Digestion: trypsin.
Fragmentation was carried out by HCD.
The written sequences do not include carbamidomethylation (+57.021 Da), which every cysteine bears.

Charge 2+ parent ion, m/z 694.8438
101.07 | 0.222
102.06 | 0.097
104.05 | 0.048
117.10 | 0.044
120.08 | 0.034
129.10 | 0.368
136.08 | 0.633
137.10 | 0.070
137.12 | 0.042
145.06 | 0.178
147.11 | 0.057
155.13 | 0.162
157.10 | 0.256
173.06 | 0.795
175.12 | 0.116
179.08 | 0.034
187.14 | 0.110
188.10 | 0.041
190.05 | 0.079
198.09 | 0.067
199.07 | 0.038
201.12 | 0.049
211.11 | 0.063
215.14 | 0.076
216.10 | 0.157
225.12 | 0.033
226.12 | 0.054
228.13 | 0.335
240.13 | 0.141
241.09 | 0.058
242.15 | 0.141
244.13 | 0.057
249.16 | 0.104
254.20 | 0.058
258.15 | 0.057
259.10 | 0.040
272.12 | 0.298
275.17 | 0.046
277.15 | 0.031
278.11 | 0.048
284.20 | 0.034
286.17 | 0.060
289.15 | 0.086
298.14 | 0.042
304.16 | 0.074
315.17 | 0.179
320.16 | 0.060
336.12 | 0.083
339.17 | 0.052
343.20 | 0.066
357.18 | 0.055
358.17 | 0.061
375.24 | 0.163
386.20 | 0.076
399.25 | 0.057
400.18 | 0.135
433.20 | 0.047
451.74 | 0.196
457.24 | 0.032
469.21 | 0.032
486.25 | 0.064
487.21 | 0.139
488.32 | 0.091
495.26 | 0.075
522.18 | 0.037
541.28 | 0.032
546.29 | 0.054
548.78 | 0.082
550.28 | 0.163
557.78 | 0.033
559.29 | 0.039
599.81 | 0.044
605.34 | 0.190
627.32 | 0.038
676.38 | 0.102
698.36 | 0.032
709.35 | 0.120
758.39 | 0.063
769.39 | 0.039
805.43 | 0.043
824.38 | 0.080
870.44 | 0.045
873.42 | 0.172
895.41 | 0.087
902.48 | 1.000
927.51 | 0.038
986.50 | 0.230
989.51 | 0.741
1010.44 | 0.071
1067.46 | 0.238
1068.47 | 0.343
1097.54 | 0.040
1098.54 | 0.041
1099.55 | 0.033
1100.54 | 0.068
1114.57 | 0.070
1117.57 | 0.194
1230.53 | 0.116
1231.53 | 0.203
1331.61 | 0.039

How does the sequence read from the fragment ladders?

Precursor neutral mass is 1387.673 Da (m/z 694.8438, charge state 2+).

y ladder as read from the C-terminus, with water plus a proton (19.018) as the base:
y1 175.12: +156.10 = R
y3 375.24: +200.12 = perhaps L/I + S, or T + V (order unknown)
y4 488.32: +113.08 = L/I
y6 676.38: +188.06 = perhaps G + M, or S + T (order unknown)
y7 805.43: +129.05 = E
y8 902.48: +97.05 = P
y9 989.51: +87.03 = S
y10 1117.57: +128.06 = Q
Step from the final y ion to the whole peptide (MH+): 271.11 = perhaps D + R (order unknown)

b series, N-terminal residue first, counted from a proton (1.007):
b? 173.06: +172.05 = perhaps D + G (order unknown)
b? 272.12: +99.06 = V
b? 400.18: +128.06 = Q
b? 487.21: +87.03 = S

Putting the steps together: [gap 172.05]VQSPE[gap 188.06]L[gap 200.12]R. This is not a full sequence. I and L are not distinguished.

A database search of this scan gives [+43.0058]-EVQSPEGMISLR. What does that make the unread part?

- [+43.0058]-E: calculated 172.048, observed 172.05
- GM: calculated 188.062, observed 188.06
- SL: calculated 200.116, observed 200.12
Total: 1387.677 Da calculated, 1387.673 Da from the precursor.

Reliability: confident
Marked peaks: 101.07 [immonium Q], 102.06 [immonium E], 104.05 [immonium M], 145.06 [a1], 173.06 [b1], 175.12 [y1], 244.13 [a2], 272.12 [b2], 315.17 [internal-VQS], 375.24 [y3], 400.18 [b3], 451.74 [y8 2+], 469.21 [b4-H2O], 486.25 [y9-H2O 2+], 487.21 [b4], 488.32 [y4], 495.26 [y9 2+], 550.28 [y10-H2O 2+], 559.29 [y10 2+], 599.81 [y11-H2O 2+], 676.38 [y6], 805.43 [y7], 902.48 [y8], 989.51 [y9], 1099.55 [y10-H2O], 1100.54 [y10-NH3], 1117.57 [y10]